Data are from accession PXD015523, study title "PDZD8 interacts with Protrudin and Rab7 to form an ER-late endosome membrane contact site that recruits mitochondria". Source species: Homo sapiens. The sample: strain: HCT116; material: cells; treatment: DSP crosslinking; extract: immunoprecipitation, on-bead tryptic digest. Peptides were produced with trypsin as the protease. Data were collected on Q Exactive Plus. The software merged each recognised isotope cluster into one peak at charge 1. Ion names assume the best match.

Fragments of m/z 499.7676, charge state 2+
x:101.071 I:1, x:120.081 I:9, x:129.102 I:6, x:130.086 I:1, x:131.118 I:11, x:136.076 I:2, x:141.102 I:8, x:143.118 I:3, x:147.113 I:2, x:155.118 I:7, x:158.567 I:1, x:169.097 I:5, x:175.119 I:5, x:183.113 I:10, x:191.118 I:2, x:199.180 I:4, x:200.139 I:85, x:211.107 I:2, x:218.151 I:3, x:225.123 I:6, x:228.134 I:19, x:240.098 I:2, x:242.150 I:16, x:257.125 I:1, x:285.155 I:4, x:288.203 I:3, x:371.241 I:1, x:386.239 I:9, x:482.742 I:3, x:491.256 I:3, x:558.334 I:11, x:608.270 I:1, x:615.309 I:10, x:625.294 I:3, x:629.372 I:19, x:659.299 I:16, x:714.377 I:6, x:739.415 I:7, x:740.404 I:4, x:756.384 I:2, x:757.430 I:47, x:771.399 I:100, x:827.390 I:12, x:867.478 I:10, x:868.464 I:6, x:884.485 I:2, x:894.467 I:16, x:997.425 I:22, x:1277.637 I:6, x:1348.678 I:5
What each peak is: 129.102 (y(1)-H2O), 130.086 (y(1)-NH3), 141.102 (internal PA-CO), 147.113 (y(1)), 169.097 (internal PA), 200.139 (a(2)), 211.107 (b(2)-NH3), 218.151 (y(2)), 228.134 (b(2)), 285.155 (b(3)), 386.239 (y(4)), 491.256 (parent-NH3++), 615.309 (y(6)), 714.377 (y(7)), 771.399 (y(8)), 884.485 (y(9))
Peptide matches: {"NIGVDNPAAK": "99%"}
Modified residues: none; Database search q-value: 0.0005; Protein match: T-complex protein 1 subunit beta (CCT2, P78371); Residues: 73-82; Protein's organism: Homo sapiens; Order not fixed by the main ion series: D5-N6, P7-A8